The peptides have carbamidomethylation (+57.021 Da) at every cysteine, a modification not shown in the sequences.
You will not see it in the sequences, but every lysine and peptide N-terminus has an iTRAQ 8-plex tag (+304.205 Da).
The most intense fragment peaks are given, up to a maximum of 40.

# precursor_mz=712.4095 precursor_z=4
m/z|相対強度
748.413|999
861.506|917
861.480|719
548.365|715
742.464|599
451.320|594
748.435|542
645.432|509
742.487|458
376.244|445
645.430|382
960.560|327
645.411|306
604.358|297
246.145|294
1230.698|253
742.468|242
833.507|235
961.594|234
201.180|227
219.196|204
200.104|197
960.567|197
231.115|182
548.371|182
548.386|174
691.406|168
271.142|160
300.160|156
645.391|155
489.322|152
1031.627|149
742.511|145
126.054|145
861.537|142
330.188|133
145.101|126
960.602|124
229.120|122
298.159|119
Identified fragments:
271.142 int AQA
376.244 b1
451.320 y1
548.371 y2
604.358 b3
645.430 y3
691.406 b4
742.468 y4
748.413 b5
833.507 a6
861.506 b6
960.567 b7
1230.698 b10
Likeliest peptide: ALDSGIVAQAALDVFTVEPPPK (confidence 99%)
Formula: C116[13C]14H212N30[15N]2O38; Monoisotopic mass: 2845.6051 Da; Intensity explained: 41%; Bond coverage: 11 of 21; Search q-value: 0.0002; Protein's organism: Arachis hypogaea; Observed mass: 2845.609 Da; Residues whose order the peaks leave open: L2-D3, A8-A10, A11-E18

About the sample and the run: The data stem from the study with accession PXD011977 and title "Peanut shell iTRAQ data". Material from Arachis hypogaea was analysed. Recorded for this sample: run type: fraction series; material: shell; extract: high-pH reversed-phase peptide fraction; itraq channels: mixed treatment conditions. Digestion of the proteins employed trypsin. Mass spectrometer used: TripleTOF 5600.